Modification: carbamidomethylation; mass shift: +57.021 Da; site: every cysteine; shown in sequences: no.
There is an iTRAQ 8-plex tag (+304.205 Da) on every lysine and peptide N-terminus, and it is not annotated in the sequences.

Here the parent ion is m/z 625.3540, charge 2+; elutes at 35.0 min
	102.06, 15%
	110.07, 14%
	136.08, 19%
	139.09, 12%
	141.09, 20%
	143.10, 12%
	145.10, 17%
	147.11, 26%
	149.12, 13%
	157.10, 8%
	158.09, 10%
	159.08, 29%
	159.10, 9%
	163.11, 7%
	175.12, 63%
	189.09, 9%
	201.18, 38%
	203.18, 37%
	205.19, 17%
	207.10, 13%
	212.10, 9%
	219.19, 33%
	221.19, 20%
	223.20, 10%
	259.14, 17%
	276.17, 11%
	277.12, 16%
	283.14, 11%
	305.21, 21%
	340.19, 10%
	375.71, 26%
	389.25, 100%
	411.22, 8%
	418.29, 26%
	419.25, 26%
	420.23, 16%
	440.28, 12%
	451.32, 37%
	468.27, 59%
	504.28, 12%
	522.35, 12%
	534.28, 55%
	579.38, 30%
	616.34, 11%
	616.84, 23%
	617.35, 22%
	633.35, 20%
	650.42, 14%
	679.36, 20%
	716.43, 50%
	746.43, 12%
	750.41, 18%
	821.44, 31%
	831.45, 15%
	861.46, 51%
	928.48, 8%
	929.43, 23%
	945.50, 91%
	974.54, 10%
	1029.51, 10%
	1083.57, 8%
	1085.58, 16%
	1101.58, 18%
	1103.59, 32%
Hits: {"NDVLDITR": "99%"}
Modifications: only the fixed ones | Error: -3.7 ppm | Explained intensity: 33% | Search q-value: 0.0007 | Source protein: Dipeptidase (C7M84_020850, A0A3R7P503) | Order not fixed by the main ion series: none
Labelled peaks: 158.09 y1-NH3, 175.12 y1, 259.14 y2-NH3, 276.17 y2, 389.25 y3, 504.28 y4, 534.28 b2, 616.34 precursor-H2O 2+, 616.84 precursor-NH3 2+, 617.35 y5, 633.35 b3, 716.43 y6, 746.43 b4, 831.45 y7, 861.46 b5, 974.54 b6

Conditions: The sample was sourced from Penaeus vannamei. Enzyme used for proteolysis: trypsin. Instrument: Q Exactive HF.